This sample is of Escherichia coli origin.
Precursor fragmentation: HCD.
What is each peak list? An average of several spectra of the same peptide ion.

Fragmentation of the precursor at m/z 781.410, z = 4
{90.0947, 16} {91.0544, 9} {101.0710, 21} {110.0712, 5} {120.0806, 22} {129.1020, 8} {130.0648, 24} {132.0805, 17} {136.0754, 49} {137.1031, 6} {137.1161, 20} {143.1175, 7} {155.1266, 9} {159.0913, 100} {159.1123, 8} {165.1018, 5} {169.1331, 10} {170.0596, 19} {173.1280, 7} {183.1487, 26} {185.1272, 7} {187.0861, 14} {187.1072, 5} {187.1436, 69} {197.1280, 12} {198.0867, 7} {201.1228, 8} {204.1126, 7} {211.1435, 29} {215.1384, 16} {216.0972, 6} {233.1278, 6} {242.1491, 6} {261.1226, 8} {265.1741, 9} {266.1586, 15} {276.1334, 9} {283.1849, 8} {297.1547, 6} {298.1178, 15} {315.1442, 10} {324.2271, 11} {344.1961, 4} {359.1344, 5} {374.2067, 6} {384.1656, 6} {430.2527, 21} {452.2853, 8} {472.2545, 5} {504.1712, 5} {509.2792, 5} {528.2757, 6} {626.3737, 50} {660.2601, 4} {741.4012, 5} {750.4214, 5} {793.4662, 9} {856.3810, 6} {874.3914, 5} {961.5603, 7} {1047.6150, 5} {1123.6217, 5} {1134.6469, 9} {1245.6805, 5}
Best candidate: TLSDWDGVWQSVYPLLQSGK[Label:13C(6)15N(2)]LDPVFQK[Label:13C(6)15N(2)]
Estimated confidence: 0.90
Formula: C133[13C]12H216N30[15N]4O42
Calculated monoisotopic mass: 3121.6095 Da
Protein's organism: Escherichia coli
Assignments:
{90.0947, 16} [unassigned] {91.0544, 9} [unassigned] {101.0710, 21} [imm Q] {110.0712, 5} [unassigned] {120.0806, 22} [imm F] {129.1020, 8} [unassigned] {130.0648, 24} [unassigned] {132.0805, 17} [unassigned] {136.0754, 49} [imm Y] {137.1031, 6} [unassigned] {137.1161, 20} [y1-H2O] {143.1175, 7} [unassigned] {155.1266, 9} [y1] {159.0913, 100} [imm W] {159.1123, 8} [int(SV-CO)] {165.1018, 5} [unassigned] {169.1331, 10} [unassigned] {170.0596, 19} [unassigned] {173.1280, 7} [int(LS-CO)] {183.1487, 26} [int(PL-CO)] {185.1272, 7} [unassigned] {187.0861, 14} [unassigned] {187.1072, 5} [int(SV)] {187.1436, 69} [a2] {197.1280, 12} [b2-H2O] {198.0867, 7} [int(QS-H2O)] {201.1228, 8} [int(LS)] {204.1126, 7} [unassigned] {211.1435, 29} [int(PL)] {215.1384, 16} [b2] {216.0972, 6} [int(QS)] {233.1278, 6} [int(YP-CO)] {242.1491, 6} [int(LQ)] {261.1226, 8} [int(YP)] {265.1741, 9} [y2-H2O] {266.1586, 15} [y2-NH3] {276.1334, 9} [int(FQ)] {283.1849, 8} [y2] {297.1547, 6} [unassigned] {298.1178, 15} [unassigned] {315.1442, 10} [int(WQ)] {324.2271, 11} [int(PLL)] {344.1961, 4} [int(PVF)] {359.1344, 5} [int(WDG)] {374.2067, 6} [int(YPL)] {384.1656, 6} [unassigned] {430.2527, 21} [y3] {452.2853, 8} [int(PLLQ)] {472.2545, 5} [int(PVFQ)] {504.1712, 5} [int(SDWD)] {509.2792, 5} [unassigned] {528.2757, 6} [unassigned] {626.3737, 50} [y5] {660.2601, 4} [unassigned] {741.4012, 5} [y6] {750.4214, 5} [unassigned] {793.4662, 9} [y14^2] {856.3810, 6} [b8-H2O] {874.3914, 5} [b8] {961.5603, 7} [unassigned] {1047.6150, 5} [y9] {1123.6217, 5} [unassigned] {1134.6469, 9} [y10] {1245.6805, 5} [y11-NH3]